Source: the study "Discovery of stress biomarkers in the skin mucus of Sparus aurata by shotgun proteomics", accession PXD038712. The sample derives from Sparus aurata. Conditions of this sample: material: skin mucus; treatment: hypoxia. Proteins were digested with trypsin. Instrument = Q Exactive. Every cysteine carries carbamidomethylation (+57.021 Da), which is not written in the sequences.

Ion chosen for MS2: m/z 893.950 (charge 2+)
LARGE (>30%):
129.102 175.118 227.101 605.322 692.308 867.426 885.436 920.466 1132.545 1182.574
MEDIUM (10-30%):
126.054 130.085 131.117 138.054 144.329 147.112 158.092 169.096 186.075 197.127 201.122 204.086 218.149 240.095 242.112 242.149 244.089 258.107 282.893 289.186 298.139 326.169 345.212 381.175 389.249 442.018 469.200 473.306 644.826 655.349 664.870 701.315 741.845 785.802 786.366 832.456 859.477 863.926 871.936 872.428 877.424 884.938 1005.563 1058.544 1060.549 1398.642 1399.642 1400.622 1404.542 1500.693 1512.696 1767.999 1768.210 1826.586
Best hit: LQQERPDLSDSELTR
Confidence in the match: 99%
Modified residues: none; Chemical formula: C73H123N23O29; Calculated mass: 1785.8857 Da; Intensity explained: 42%; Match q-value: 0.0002; Taxon: Sparus aurata; Precursor neutral mass: 1785.885 Da
Peak labels: 175.118 (y1), 389.249 (y3), 605.322 (y5), 920.466 (y8), 1132.545 (y10), 644.826 (y11 2+), 242.149 (b2), 655.349 (b5), 867.426 (b7), 1182.574 (b10), 1398.642 (b12), 158.092 (y1-NH3), 884.938 (precursor-H2O 2+), 885.436 (precursor-NH3 2+), 326.169 (PDL internal), 1399.642 (b12 isotope)